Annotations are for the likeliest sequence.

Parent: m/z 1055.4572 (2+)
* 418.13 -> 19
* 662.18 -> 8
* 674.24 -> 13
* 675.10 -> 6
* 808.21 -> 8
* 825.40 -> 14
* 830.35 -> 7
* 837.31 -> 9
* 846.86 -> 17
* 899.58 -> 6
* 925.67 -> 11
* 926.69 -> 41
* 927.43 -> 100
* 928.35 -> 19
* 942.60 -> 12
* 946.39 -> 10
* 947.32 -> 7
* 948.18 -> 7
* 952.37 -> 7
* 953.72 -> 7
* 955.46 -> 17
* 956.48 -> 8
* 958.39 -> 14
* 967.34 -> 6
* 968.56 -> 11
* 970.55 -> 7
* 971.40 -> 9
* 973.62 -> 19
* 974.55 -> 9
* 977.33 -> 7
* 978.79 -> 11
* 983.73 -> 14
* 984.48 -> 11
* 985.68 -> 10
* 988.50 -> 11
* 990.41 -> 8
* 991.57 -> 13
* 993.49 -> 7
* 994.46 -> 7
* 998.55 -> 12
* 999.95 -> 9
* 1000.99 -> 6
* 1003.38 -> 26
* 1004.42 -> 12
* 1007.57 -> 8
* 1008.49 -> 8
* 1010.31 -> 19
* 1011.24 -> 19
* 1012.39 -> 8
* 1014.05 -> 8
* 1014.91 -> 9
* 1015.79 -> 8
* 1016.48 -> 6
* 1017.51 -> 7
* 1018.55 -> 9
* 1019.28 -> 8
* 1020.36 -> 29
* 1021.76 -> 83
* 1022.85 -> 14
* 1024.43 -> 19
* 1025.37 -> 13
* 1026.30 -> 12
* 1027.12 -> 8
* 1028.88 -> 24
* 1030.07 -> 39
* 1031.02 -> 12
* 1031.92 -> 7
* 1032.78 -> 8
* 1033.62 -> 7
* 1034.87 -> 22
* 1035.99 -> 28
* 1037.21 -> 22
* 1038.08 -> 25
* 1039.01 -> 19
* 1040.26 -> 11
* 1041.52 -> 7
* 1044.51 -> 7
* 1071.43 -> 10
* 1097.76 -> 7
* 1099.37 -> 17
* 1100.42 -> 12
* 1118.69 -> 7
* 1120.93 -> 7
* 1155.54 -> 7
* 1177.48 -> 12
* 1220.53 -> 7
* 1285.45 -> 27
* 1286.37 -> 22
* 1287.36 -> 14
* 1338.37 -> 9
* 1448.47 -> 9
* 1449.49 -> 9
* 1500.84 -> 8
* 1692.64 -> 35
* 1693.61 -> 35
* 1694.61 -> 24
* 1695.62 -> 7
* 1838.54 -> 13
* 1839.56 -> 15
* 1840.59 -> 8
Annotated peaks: [(674.24, "y5"), (837.31, "y6 +Y"), (1099.37, "y8 +DF"), (1285.45, "y10 +GE"), (1448.47, "y11 +Y"), (1692.64, "y13 +PF"), (846.86, "y13^2"), (926.69, "y14^2 +C(cam)"), (418.13, "b3 +(cam)-SLC(cam)"), (662.18, "b5 +PF"), (825.40, "b6 +Y"), (1838.54, "b14"), (967.34, "y7-NH3"), (675.10, "y5+i"), (1100.42, "y8+i"), (1286.37, "y10+i"), (1449.49, "y11+i"), (1693.61, "y13+i"), (1839.56, "b14+i")]
Best match: (cam)-SLC(cam)PFYGEDFYC(cam)EIPR
Confidence in the match: 70%

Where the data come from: For digestion, trypsin was used. Method used for fragmentation: CID. Fragments were measured at unit resolution, so match them within 0.5 m/z.